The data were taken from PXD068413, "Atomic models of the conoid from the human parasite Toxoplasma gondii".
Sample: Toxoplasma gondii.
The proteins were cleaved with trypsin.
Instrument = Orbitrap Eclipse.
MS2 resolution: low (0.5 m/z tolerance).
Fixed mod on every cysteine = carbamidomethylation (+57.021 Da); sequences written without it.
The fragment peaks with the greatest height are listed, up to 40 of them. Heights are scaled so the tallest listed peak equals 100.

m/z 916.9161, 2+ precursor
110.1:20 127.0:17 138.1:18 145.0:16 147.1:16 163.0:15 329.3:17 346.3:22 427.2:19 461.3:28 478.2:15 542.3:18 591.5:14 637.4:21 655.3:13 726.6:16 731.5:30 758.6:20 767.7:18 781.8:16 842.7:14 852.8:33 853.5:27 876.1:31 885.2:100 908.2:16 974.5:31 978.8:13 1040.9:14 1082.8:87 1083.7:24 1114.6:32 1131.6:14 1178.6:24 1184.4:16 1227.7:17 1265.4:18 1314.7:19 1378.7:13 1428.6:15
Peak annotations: H immonium 110.1, y1 147.1, y3-NH3 329.3, y3 346.3, a4 427.2, y4 461.3, b5 542.3, b6-H2O 637.4, b6 655.3, y8 731.5, y16(2+) 758.6, precursor-H2O(2+) 908.2, y11 974.5, y13 1178.6, y15 1378.7
Putative IDs:
1) LGM(ox)HSLGM(ox)GGEGGGVDQAK, probability 0.99
Chemical formula: C73H121N23O28S2
Monoisotopic mass: 1831.8193 Da
From protein: RNA recognition motif-containing protein (TGME49_268200, A0A125YJ75)
Position in protein: 188-206
Taxon: Toxoplasma gondii
Precursor neutral mass: 1831.818 Da
Order not shown by the fragments: L1-M3, G7-M8, G9-E11, G12-V15, Q17-A18